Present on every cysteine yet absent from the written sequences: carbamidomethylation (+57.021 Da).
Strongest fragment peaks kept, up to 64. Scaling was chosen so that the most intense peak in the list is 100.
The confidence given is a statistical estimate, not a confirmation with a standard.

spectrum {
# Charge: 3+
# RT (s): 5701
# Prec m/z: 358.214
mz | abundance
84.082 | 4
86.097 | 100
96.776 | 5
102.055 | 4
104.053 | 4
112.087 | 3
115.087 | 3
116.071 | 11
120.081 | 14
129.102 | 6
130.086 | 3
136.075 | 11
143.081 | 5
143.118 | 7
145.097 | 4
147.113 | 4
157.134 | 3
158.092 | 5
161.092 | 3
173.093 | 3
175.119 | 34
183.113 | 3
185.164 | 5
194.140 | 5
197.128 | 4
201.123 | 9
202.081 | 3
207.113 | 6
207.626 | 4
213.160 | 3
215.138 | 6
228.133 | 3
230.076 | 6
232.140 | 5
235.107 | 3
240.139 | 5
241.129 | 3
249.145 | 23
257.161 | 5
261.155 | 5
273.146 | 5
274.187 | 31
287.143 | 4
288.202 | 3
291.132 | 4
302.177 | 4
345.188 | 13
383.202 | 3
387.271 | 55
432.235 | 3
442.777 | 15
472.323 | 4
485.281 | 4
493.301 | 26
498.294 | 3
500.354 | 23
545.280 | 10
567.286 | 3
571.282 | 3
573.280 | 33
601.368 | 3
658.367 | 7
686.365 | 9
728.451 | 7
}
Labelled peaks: y1 +R (175.12); y2 +V (274.19); y3 +L (387.27); y3++ (194.14); y4 +L (500.35); y6 +PM (728.45); y7++ +R (442.78); y8++ +T (493.30); b3 +STR (345.19); b5 +PM (573.28); b5++ (287.14); b6 +L (686.37); y1-NH3 (158.09); y2-NH3 (257.16); a2 (161.09); a6 (658.37); int LV-CO (185.16); int LV (213.16); L/I immonium (86.10); M immonium (104.05); R-NH3 immonium (112.09)
Rank 1: STRPMLLVR
Probability: 0.99
PTMs: none; Chemical formula: C46H85N15O12S; Intensity explained: 63%; Bond coverage: 7 of 8; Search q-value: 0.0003; Peptide ends: one end was not made by the enzyme; Residues the ladder does not order: P4-M5

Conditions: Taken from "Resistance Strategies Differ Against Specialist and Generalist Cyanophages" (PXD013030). The sample: organism: Synechococcus; treatment: cyanophage infection. The protein sample was treated with trypsin for digestion. Mass spectrometer: Q Exactive. Fragmentation method: HCD.